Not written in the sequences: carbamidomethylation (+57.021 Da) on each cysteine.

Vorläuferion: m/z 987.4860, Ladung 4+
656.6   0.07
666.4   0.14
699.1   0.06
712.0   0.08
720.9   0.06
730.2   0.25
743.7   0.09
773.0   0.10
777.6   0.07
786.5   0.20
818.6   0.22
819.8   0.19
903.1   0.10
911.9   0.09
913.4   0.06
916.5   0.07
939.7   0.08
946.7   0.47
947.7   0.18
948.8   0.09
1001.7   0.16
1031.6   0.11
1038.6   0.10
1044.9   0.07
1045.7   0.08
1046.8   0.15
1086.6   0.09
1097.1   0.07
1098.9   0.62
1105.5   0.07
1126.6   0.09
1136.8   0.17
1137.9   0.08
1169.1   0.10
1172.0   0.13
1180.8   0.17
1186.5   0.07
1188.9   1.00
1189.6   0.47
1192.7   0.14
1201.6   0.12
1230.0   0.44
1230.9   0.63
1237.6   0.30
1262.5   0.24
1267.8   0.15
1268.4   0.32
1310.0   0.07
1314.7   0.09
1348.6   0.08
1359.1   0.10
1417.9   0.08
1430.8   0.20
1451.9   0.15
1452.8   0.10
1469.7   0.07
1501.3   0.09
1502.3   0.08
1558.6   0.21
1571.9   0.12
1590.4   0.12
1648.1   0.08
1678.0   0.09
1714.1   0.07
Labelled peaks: 818.6 is y7 | 946.7 is y8 | 1045.7 is y9 | 1188.9 is y21²⁺ | 1310.0 is y23²⁺ | 1648.1 is y29²⁺ | 1038.6 is b11 | 1201.6 is b12 | 730.2 is b14²⁺ | 1571.9 is b15 | 786.5 is b15²⁺ | 1451.9 is b27²⁺ | 1501.3 is b28²⁺ | 1430.8 is a14 | 947.7 is y8 M+1
Leading candidate: GGASEHITTLAYQELPTADLM(+15.99)QEWGDAVQYNPAIIK
Chance of being right: 90%
Alternative assignments: none in contention
Modifications: oxidation on M21; Cleavages seen: 9 of 35; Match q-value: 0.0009; Protein match: Complement component C8 beta chain (C8B, P07358); Position in protein: 429-464; Residues whose order the peaks leave open: G1-I7, T8-A11, P16-A27, Y30-K36

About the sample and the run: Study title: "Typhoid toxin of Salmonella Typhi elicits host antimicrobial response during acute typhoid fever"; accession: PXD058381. The sample comes from Homo sapiens. Sample conditions: material: blood plasma, immunodepleted of 14 abundant proteins. Enzyme: trypsin. Data were collected with CID fragmentation on LTQ Orbitrap Elite. Fragment m/z values are accurate only to about 0.5.